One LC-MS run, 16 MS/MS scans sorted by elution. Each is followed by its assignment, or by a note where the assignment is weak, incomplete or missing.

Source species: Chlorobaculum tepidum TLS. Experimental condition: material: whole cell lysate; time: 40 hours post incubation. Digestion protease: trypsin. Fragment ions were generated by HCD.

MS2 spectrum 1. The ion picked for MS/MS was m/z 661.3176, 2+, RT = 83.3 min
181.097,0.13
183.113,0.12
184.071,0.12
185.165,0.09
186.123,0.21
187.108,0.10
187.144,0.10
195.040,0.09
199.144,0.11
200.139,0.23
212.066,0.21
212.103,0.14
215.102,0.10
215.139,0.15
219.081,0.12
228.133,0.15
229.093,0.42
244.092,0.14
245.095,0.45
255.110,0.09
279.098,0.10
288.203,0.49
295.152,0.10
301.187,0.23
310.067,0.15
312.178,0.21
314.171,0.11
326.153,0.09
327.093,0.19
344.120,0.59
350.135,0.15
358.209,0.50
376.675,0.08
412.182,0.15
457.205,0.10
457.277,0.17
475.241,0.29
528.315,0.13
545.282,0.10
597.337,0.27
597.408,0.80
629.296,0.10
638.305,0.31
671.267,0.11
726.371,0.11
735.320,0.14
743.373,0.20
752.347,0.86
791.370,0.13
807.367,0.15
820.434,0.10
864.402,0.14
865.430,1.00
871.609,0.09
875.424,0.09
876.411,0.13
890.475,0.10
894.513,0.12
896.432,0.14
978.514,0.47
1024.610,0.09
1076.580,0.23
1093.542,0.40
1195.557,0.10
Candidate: NNDLLNYYHR
Reliability: 0.99
Calculated mass: 1320.6211 Da
Mass error: -0.3 ppm
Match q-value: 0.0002
Source protein: Bacteriochlorophyllide d C-20 methyltransferase (bchU, Q8KGE0)
Location: 3-12
Organism: Chlorobaculum tepidum
Ions assigned: 312.178 y2 | 475.241 y3 | 638.305 y4 | 752.347 y5 | 376.675 y5++ | 865.430 y6 | 978.514 y7 | 1093.542 y8 | 229.093 b2 | 344.120 b3 | 457.205 b4 | 295.152 y2-NH3 | 735.320 y5-NH3 | 212.066 b2-NH3 | 327.093 b3-NH3

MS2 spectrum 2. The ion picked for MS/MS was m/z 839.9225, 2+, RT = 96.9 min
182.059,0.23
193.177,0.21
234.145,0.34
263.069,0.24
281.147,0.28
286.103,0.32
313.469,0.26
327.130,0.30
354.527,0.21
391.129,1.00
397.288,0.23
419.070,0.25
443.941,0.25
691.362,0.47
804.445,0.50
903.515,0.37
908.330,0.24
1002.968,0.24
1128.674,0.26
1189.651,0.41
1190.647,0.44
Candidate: M(+15.99)DQVGQTVLSVDGVSK
Reliability: 0.90
Calculated mass: 1677.8244 Da
Mass error: +3.6 ppm
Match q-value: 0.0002
Source protein: ABC transporter, ATP-binding protein (CT0953, Q8KDU1)
Location: 4-19
Organism: Chlorobaculum tepidum
Ions assigned: 234.145 y2 | 691.362 y7 | 804.445 y8 | 903.515 y9 | 1189.651 y12 | 263.069 b2 | 391.129 b3 | 327.130 b3-CH4SO | 1190.647 y12 iso1

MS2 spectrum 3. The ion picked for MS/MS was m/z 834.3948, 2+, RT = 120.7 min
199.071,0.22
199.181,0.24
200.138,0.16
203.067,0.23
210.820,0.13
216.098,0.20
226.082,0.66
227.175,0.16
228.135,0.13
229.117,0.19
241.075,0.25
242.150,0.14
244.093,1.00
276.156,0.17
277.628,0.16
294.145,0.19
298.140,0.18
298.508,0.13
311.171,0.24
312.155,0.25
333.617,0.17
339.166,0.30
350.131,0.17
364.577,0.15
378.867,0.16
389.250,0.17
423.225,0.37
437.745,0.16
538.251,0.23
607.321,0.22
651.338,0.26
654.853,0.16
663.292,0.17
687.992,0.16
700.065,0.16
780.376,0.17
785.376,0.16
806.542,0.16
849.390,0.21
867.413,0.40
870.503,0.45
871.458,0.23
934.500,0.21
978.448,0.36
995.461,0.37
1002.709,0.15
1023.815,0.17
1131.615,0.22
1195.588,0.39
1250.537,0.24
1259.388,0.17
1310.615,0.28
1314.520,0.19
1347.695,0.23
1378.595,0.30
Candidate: ENIDSIQSELDFEK via the M+1 peak
Reliability: 0.99
Calculated mass: 1665.7734 Da
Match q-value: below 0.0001
Source protein: Lipoprotein, putative (CT1294, Q8KCW3)
Location: 130-143
Organism: Chlorobaculum tepidum
Ions assigned: 276.156 y2 | 423.225 y3 | 538.251 y4 | 651.338 y5 | 780.376 y6 | 867.413 y7 | 995.461 y8 | 1195.588 y10 | 1310.615 y11 | 244.093 b2 | 849.390 y7-H2O | 978.448 y8-NH3 | 226.082 b2-H2O | 339.166 b3-H2O | 216.098 a2 | 200.138 int NI-CO | 203.067 int DS | 228.135 int NI | 229.117 int ID | 242.150 int IQ

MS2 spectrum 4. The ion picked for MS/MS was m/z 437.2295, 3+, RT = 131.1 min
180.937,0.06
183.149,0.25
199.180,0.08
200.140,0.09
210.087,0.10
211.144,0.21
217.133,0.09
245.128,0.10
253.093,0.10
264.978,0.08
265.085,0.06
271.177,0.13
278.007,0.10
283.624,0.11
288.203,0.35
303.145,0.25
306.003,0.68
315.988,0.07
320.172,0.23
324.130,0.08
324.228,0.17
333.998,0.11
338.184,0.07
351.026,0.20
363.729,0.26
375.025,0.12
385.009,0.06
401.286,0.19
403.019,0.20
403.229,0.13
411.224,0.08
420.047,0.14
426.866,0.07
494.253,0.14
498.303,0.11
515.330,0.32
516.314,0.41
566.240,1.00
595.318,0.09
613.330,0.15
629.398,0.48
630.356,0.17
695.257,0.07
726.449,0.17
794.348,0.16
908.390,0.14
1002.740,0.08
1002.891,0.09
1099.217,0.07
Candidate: YRMDIDNLLR via the M+1 peak
Reliability: 0.99
Calculated mass: 1307.6656 Da
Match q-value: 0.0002
Source protein: PAS domain-containing protein (CT2071, Q8KAT4)
Location: 91-100
Organism: Chlorobaculum tepidum
Ions assigned: 288.203 y2 | 401.286 y3 | 515.330 y4 | 630.356 y5 | 320.172 b2 | 566.240 b4 | 283.624 b4++ | 794.348 b6 | 908.390 b7 | 271.177 y2-NH3 | 498.303 y4-NH3 | 613.330 y5-NH3 | 303.145 b2-NH3

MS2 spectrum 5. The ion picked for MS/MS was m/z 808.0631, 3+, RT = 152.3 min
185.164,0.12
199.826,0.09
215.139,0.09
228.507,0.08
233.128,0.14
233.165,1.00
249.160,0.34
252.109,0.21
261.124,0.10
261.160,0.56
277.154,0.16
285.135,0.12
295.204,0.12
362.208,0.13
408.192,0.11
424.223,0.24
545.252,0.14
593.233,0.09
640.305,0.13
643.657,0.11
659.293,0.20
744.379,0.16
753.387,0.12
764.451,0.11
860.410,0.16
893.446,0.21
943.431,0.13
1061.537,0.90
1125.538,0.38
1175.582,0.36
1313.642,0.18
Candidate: FLYITPYFHNPAGM(+15.99)LYSTNR via the M+1 peak
Reliability: 0.80
Competing matches: FLYITPYFHN(+0.98)PAGM(+15.99)LYSTNR (0.10)
Source protein: Aminotransferase, class I (CT0110, Q8KG58)
Location: 165-184
Organism: Chlorobaculum tepidum
Ions assigned (best match): 640.305 y5 | 753.387 y6 | 1125.538 y10 | 261.160 b2 | 424.223 b3 | 893.446 y8-CH4SO | 1061.537 y10-CH4SO | 1175.582 y11-CH4SO | 233.165 a2 | 408.192 int PYF | 545.252 int PYFH | 659.293 int PYFHN

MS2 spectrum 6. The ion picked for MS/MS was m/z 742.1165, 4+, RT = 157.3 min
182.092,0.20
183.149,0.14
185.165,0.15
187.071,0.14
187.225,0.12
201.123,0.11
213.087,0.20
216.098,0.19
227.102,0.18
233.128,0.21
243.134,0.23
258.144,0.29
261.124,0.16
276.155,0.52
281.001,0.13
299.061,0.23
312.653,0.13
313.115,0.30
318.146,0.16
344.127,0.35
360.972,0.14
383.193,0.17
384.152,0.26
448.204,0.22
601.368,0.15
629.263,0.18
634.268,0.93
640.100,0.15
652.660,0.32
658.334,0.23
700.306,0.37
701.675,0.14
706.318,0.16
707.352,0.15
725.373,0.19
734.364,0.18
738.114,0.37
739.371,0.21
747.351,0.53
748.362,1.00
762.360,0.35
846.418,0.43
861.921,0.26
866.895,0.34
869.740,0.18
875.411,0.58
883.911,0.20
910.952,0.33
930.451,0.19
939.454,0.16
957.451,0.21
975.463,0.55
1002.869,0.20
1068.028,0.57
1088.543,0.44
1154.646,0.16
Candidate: QSNAGPYISGAVGLGLPEKLEVLGEGDEK + a calcium ion in place of two protons (+37.947 Da) (site open)
Reliability: 0.40
Competing matches: another sequence or form (0.60)
Ions assigned: 276.155 y2 | 448.204 y4 | 634.268 y6 | 747.351 y7 | 846.418 y8 | 1088.543 y10 | 910.952 y17++ | 1068.028 y21++ | 216.098 b2 | 939.454 b19++ | 258.144 y2-H2O | 313.115 b3-NH3 | 384.152 b4-NH3 | 700.306 b7-H2O | 957.451 b10-H2O | 930.451 b19-H2O++ | 187.071 int GE | 201.123 int IS | 233.128 int PY-CO | 243.134 int LE | 261.124 int PY | 318.146 int GPY

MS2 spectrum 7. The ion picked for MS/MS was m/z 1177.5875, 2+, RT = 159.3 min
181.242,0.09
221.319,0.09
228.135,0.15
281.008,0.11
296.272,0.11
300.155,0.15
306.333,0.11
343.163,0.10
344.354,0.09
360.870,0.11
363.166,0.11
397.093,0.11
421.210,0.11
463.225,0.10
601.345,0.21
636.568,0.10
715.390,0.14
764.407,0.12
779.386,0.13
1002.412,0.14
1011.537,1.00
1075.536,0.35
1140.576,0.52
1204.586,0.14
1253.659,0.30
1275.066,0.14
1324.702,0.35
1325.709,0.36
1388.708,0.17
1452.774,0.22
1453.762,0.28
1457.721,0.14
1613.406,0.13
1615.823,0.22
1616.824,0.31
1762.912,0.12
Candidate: LADLNFYQAIEPAQNPM(+15.99)VFR via the M+1 peak
Reliability: 0.90
Calculated mass: 2352.1573 Da
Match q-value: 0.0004
Source protein: Large ribosomal subunit protein uL29 (rpmC, Q8KAI0)
Location: 25-44
Organism: Chlorobaculum tepidum
Ions assigned: 779.386 y6 | 1075.536 y9 | 1204.586 y10 | 1388.708 y12 | 300.155 b3 | 601.345 y5-CH4SO | 715.390 y6-CH4SO | 1011.537 y9-CH4SO | 1140.576 y10-CH4SO | 1253.659 y11-CH4SO | 1324.702 y12-CH4SO | 1615.823 y14-CH4SO | 1325.709 y12-CH4SO iso1 | 1616.824 y14-CH4SO iso1

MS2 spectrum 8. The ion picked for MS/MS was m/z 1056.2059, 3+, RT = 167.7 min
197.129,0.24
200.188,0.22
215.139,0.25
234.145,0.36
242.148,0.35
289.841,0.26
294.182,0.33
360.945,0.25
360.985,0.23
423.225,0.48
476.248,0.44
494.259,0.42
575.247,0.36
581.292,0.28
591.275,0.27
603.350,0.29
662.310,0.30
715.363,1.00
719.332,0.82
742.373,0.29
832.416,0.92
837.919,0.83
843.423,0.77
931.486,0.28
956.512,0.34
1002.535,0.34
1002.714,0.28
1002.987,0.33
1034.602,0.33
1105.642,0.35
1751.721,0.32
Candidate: FTLQLFNKEGEALPPVEASYVIGADGANSK via the M+1 peak
Reliability: 0.65
Competing matches: FTLQLFN(+0.98)KEGEALPPVEASYVIGADGANSK (0.25)
Source protein: Geranylgeranyl diphosphate reductase (bchP, Q8KAB0)
Location: 124-153
Organism: Chlorobaculum tepidum
Ions assigned (best match): 234.145 y2 | 476.248 y5 | 591.275 y6 | 662.310 y7 | 719.332 y8 | 832.416 y9 | 931.486 y10 | 837.919 y17++ | 603.350 b5 | 242.148 int IGA | 294.182 int PPV | 423.225 int PPVE | 494.259 int PPVEA | 581.292 int PPVEAS

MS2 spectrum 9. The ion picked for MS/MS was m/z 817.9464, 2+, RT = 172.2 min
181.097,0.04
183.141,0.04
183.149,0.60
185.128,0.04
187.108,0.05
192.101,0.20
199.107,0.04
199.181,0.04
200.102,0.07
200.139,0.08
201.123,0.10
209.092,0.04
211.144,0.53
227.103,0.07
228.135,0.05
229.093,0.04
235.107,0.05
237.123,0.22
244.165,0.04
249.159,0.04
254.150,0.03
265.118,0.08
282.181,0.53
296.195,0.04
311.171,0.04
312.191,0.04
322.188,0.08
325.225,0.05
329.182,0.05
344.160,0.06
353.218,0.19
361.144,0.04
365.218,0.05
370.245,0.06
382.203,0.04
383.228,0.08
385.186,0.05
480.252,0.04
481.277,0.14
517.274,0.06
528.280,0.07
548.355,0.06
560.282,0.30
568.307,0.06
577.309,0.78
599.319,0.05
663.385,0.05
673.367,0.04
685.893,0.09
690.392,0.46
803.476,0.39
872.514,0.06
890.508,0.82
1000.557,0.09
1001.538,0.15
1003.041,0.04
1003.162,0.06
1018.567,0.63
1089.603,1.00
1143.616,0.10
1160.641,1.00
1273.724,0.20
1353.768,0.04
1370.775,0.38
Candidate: YTPLAAQSILPGFTR
Reliability: 0.99
Calculated mass: 1633.8828 Da
Mass error: -2.8 ppm
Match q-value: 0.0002
Source protein: Branched-chain-amino-acid aminotransferase (ilvE, Q8KC21)
Location: 206-220
Organism: Chlorobaculum tepidum
Ions assigned: 480.252 y4 | 577.309 y5 | 690.392 y6 | 803.476 y7 | 890.508 y8 | 1018.567 y9 | 1089.603 y10 | 1160.641 y11 | 1273.724 y12 | 1370.775 y13 | 685.893 y13++ | 265.118 b2 | 560.282 y5-NH3 | 673.367 y6-NH3 | 1000.557 y9-H2O | 1001.538 y9-NH3 | 1143.616 y11-NH3 | 344.160 b3-H2O | 528.280 b5-H2O | 599.319 b6-H2O | 237.123 a2 | 181.097 int TP-H2O | 183.149 int PL-CO | 185.128 int LA | 199.107 int TP | 200.102 int AQ | 201.123 int SI | 211.144 int PL | 282.181 int PLA | 311.171 int QSI-H2O | 312.191 int TPL | 329.182 int QSI | 353.218 int PLAA | 383.228 int TPLA | 481.277 int PLAAQ | 568.307 int PLAAQS

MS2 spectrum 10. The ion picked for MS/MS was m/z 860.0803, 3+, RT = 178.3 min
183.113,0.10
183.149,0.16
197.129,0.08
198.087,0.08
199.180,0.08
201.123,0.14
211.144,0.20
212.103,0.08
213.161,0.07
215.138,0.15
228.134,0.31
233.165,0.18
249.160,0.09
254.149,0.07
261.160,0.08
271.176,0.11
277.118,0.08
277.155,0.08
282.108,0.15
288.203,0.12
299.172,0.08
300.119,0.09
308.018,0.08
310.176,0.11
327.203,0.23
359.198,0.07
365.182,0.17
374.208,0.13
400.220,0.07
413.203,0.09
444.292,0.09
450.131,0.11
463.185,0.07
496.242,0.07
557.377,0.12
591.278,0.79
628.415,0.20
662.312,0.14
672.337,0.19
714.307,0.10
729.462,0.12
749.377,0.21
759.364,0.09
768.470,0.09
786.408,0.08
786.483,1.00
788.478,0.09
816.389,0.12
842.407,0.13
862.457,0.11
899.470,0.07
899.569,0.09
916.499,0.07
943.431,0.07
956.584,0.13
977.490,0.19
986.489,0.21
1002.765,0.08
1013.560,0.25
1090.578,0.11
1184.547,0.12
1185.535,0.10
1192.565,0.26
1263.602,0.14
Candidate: DSPLYLLWDM(+15.99)NNISNISFQYK via the M+1 peak
Reliability: 0.40
Competing matches: DSPLYLLWDM(+15.99)N(+0.98)NISNISFQYK (0.20); DSPLYLLWDM(+15.99)NN(+0.98)ISNISFQYK (0.15); DSPLYLLW(+15.99)DMNNISNISFQYK via the M+1 peak (0.10); another sequence or form (0.15)
Source protein: Transcriptional regulator (CT1571, Q8KC55)
Location: 73-93
Organism: Chlorobaculum tepidum
Ions assigned (best match): 310.176 y2 | 672.337 y5 | 899.470 y7 | 986.489 y8 | 300.119 b3 | 413.203 b4 | 282.108 b3-H2O

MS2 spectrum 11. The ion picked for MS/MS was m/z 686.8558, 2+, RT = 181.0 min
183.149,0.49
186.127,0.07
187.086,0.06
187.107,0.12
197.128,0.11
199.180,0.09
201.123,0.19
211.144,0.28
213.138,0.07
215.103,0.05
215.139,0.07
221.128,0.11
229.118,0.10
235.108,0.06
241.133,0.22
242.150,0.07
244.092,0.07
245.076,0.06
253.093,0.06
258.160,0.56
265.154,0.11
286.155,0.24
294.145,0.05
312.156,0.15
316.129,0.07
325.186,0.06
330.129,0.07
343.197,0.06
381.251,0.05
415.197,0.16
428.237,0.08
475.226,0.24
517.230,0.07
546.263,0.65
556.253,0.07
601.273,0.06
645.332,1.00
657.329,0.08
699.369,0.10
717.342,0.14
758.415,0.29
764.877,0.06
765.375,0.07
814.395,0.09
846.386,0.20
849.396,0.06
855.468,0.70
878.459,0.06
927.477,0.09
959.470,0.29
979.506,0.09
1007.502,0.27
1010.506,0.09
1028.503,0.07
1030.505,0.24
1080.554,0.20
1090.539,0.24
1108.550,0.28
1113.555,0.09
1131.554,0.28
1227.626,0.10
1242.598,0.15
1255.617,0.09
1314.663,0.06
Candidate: AGLTALESIETFV with a sodium ion in place of a proton (+21.982 Da); the site is not settled
Reliability: 0.90
Source protein: Anthranilate synthase component 1 (trpE, Q8KCH3)
Location: 492-504
Organism: Chlorobaculum tepidum
Ions assigned: 265.154 y2 | 846.386 y7 | 959.470 y8 | 1030.505 y9 | 1131.554 y10 | 242.150 b3 | 343.197 b4 | 765.375 b8 | 878.459 b9 | 1007.502 b10 | 1108.550 b11 | 1255.617 b12 | 325.186 b4-H2O | 1090.539 b11-H2O | 979.506 a10 | 1080.554 a11 | 1227.626 a12

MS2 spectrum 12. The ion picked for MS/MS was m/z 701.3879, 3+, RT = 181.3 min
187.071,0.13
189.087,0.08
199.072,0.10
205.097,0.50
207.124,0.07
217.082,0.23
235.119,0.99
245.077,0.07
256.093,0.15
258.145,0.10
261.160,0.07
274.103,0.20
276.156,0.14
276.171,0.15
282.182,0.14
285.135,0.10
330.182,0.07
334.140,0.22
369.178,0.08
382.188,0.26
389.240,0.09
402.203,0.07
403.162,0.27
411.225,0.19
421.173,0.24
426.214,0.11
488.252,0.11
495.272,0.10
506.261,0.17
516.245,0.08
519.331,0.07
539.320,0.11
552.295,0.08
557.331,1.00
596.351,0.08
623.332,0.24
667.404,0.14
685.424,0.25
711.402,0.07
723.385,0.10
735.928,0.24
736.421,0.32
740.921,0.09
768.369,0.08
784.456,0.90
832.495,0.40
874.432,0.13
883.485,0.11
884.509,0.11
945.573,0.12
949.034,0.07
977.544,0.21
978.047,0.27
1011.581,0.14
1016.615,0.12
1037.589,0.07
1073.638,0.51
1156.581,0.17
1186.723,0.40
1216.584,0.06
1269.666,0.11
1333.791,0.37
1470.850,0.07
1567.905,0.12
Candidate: FGESIPHFLGAIFKPALEK via the M+1 peak
Reliability: 0.99
Calculated mass: 2100.1408 Da
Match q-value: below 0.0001
Source protein: Phosphate acyltransferase (plsX, Q8KAP3)
Location: 234-252
Organism: Chlorobaculum tepidum
Ions assigned: 276.156 y2 | 389.240 y3 | 557.331 y5 | 685.424 y6 | 832.495 y7 | 945.573 y8 | 1016.615 y9 | 1073.638 y10 | 1186.723 y11 | 1333.791 y12 | 667.404 y12++ | 1470.850 y13 | 735.928 y13++ | 1567.905 y14 | 784.456 y14++ | 884.509 y16++ | 949.034 y17++ | 977.544 y18++ | 205.097 b2 | 334.140 b3 | 421.173 b4 | 768.369 b7 | 1156.581 b11 | 1269.666 b12 | 258.145 y2-H2O | 539.320 y5-H2O | 403.162 b4-H2O | 516.245 b5-H2O | 187.071 int GE | 189.087 int ES-CO | 199.072 int ES-H2O | 207.124 int PH-CO | 217.082 int ES | 235.119 int PH | 256.093 int GES-H2O | 261.160 int FL | 274.103 int GES | 276.171 int FK | 282.182 int PAL | 285.135 int HF | 382.188 int PHF | 411.225 int PALE | 495.272 int IPHF | 552.295 int PHFLG | 623.332 int PHFLGA | 978.047 y18++ iso1

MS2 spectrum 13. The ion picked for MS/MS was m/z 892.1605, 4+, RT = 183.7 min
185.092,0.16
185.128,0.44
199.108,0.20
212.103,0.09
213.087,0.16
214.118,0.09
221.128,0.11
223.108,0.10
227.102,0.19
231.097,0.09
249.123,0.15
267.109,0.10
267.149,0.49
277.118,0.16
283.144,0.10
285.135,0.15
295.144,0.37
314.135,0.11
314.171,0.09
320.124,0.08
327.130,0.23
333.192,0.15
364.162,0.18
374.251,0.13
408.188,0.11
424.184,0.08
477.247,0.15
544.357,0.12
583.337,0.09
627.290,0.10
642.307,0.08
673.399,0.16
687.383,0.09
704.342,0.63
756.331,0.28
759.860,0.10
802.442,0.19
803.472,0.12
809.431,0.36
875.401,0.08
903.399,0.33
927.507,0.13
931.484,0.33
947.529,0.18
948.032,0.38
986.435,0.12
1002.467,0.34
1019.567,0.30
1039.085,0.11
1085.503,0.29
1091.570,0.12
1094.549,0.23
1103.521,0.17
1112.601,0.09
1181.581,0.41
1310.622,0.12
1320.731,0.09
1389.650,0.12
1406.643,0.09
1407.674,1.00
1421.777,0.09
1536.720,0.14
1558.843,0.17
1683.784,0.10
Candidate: VNFEHEFVTFSSYFFFEPESYEEEAVAKR via the M+1 peak
Reliability: 0.99
Calculated mass: 3563.6198 Da
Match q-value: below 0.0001
Source protein: Glutamate--tRNA ligase (gltX, Q9F724)
Location: 385-413
Organism: Chlorobaculum tepidum
Ions assigned: 374.251 y3 | 544.357 y5 | 673.399 y6 | 802.442 y7 | 931.484 y8 | 1094.549 y9 | 1181.581 y10 | 1310.622 y11 | 1407.674 y12 | 704.342 y12++ | 1536.720 y13 | 1683.784 y14 | 214.118 b2 | 627.290 b5 | 756.331 b6 | 903.399 b7 | 1002.467 b8 | 1103.521 b9 | 759.860 y13-H2O++ | 1085.503 b9-H2O | 1406.643 b12-H2O | 333.192 a3 | 875.401 a7 | 199.108 int EP-CO | 221.128 int TF-CO | 227.102 int EP | 249.123 int TF | 267.109 int EH | 267.149 int FF-CO | 277.118 int FE | 295.144 int FF | 314.135 int PES | 424.184 int FFE

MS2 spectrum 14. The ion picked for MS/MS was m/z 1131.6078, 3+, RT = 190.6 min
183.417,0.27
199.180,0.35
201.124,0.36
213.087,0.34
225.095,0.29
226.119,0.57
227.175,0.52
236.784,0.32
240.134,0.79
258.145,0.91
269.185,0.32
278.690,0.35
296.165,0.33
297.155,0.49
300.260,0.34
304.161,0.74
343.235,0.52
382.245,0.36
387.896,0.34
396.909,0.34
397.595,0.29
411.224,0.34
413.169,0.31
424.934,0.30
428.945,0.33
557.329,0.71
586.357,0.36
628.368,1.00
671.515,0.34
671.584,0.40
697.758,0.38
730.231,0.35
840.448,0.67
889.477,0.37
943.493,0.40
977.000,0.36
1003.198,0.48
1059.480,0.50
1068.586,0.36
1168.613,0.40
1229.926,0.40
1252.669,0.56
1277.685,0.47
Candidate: LSGLKENFPQAISLLDELLRDAQPDAPALEK via the M+1 peak
Reliability: 0.30
Competing matches: LSGLKENFPQAISLLDELLRDAQ(+0.98)PDAPALEK (0.15); LSGLKENFPQ(+0.98)AISLLDELLRDAQPDAPALEK (0.10); another sequence or form (0.45)
Ions assigned (best match): 557.329 y5 | 840.448 y8 | 201.124 b2 | 258.145 b3 | 628.368 b6 | 889.477 b8 | 240.134 b3-H2O | 297.155 int PQA | 411.224 int PALE

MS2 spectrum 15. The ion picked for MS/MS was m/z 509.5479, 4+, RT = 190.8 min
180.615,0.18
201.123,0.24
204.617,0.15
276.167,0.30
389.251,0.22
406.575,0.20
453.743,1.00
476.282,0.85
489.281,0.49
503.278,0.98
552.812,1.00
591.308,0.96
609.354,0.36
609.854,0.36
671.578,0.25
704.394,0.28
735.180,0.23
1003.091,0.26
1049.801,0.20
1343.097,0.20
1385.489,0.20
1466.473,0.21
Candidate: RLVEVGHDVVILLDSITR via the M+1 peak
Reliability: 0.99
Calculated mass: 2033.1633 Da
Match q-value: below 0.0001
Source protein: Transcription termination factor Rho (rho, Q8KFQ8)
Location: 263-280
Organism: Chlorobaculum tepidum
Ions assigned: 276.167 y2 | 389.251 y3 | 476.282 y4 | 591.308 y5 | 704.394 y6 | 453.743 b8++ | 503.278 b9++ | 552.812 b10++ | 609.354 b11++ | 406.575 b11+++ | 201.123 int SI | 609.854 b11++ iso1

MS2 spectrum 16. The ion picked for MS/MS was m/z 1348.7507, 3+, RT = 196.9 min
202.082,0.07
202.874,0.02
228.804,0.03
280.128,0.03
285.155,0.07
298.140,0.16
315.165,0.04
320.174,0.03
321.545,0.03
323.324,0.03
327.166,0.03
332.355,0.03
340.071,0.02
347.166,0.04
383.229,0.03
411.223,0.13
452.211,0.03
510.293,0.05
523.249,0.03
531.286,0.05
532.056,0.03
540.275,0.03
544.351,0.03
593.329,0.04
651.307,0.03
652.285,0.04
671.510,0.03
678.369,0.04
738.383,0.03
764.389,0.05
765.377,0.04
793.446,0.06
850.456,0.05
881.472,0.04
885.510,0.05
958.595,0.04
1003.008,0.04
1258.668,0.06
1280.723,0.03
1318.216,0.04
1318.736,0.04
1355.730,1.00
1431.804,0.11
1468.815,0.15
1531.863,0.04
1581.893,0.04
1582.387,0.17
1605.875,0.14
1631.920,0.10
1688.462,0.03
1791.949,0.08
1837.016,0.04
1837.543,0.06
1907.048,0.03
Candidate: GLNSPAELVTSLLLFAVLAAGTLWHLPPFEQIIALGDR via the M+1 peak
Reliability: 0.90
Calculated mass: 4042.2296 Da
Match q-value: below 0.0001
Source protein: Flavinylation-associated cytochrome domain-containing protein (CT0275, Q8KFP7)
Location: 93-130
Organism: Chlorobaculum tepidum
Ions assigned: 347.166 y3 | 531.286 y5 | 885.510 y8 | 1258.668 y11 | 1355.730 y12 | 678.369 y12++ | 1468.815 y13 | 1605.875 y14 | 1791.949 y15 | 1318.216 y24++ | 1581.893 y29++ | 285.155 b3 | 540.275 b6 | 881.472 b9 | 452.211 b5-NH3 | 523.249 b6-NH3 | 651.307 b7-H2O | 652.285 b7-NH3 | 764.389 b8-H2O | 765.377 b8-NH3 | 202.082 int NS | 280.128 int PAE-H2O | 298.140 int PAE | 315.165 int LNS | 411.223 int PAEL | 510.293 int PAELV | 1582.387 y29++ iso1